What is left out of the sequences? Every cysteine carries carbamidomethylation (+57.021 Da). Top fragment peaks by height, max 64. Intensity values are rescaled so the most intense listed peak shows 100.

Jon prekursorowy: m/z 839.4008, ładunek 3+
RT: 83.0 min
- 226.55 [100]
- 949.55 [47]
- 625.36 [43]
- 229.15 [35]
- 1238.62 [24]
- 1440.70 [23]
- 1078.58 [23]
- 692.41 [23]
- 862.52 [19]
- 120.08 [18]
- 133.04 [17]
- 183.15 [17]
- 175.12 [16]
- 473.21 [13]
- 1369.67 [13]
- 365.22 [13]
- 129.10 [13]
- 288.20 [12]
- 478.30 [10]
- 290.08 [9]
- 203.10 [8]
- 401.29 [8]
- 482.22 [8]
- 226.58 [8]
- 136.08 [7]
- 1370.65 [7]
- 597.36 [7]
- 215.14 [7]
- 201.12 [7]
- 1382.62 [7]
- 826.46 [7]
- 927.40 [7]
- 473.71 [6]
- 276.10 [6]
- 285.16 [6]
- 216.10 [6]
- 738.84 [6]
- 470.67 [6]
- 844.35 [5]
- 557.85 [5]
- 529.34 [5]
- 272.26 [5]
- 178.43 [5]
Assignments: 120.08 is immonium F | 133.04 is immonium C(cam) | 136.08 is immonium Y | 175.12 is y1 | 215.14 is internal TI | 216.10 is internal NT | 288.20 is y2 | 290.08 is internal CE | 401.29 is y3 | 473.21 is b8-H2O 2+ | 482.22 is b8 2+ | 529.34 is y4 | 692.41 is y5 | 844.35 is b7-H2O | 862.52 is y7 | 949.55 is y8 | 1078.58 is y9 | 1238.62 is y10 | 1369.67 is y11 | 1440.70 is y12
Proposed peptide: EFNKDNNTIAMCESGLYQILR
Estimated confidence: confident
Modifications: only the fixed ones | Chemical formula: C107H170N30O36S2 | Monoisotopic mass: 2515.1835 Da | Precursor error: -1.2 ppm | Intensity explained: 48% | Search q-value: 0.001 | Organism: Fervidobacterium changbaicum | Precursor neutral mass: 2515.181 Da | Order not shown by the fragments: E1-T8, G15-L16

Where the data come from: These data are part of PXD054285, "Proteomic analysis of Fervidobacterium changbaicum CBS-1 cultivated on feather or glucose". Species: Fervidobacterium changbaicum. Protease: trypsin. Instrument used: Orbitrap Exploris 480.